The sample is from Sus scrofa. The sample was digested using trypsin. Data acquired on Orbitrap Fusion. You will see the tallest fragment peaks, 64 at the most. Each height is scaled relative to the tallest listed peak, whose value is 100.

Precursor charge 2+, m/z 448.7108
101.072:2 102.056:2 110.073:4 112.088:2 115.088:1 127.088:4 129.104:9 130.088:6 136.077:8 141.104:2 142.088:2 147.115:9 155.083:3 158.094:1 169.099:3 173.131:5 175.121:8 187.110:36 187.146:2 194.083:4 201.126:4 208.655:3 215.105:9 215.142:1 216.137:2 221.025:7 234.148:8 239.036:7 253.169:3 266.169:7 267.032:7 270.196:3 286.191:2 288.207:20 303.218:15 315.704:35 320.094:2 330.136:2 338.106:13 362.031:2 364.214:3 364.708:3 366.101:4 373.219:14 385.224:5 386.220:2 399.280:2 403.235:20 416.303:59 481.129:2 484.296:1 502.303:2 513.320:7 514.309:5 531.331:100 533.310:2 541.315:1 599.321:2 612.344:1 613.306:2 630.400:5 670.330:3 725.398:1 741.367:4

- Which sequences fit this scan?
  * C(+47.98)DVDIRK - very likely, 90%

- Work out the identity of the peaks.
  112.088 imm. R-NH3; 129.104 y1-H2O+; 130.088 y1-NH3+; 147.115 y1+; 187.110 int. DV-CO; 215.105 int. DV; 239.036 a2+; 266.169 y4++; 267.032 b2+; 270.196 int. IR; 286.191 y2-NH3+; 303.218 y2+; 315.704 y5++; 330.136 int. DVD; 338.106 a3+; 364.214 y6-H2O++; 364.708 y6-NH3++; 366.101 b3+; 373.219 y6++; 385.224 int. DIR; 399.280 y3-NH3+; 416.303 y3+; 481.129 b4+; 484.296 int. VDIR; 513.320 y4-H2O+; 514.309 y4-NH3+; 531.331 y4+; 630.400 y5+

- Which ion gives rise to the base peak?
  At m/z 531.331: y4+, corresponding to the last 4 residues (DIRK), charge 1+.

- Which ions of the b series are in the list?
  b2, b3 and b4.

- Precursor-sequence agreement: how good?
  The calculated m/z equals 448.7107; accordingly, the error equals +0.1 ppm.

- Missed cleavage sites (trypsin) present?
  1, C-terminal to R6.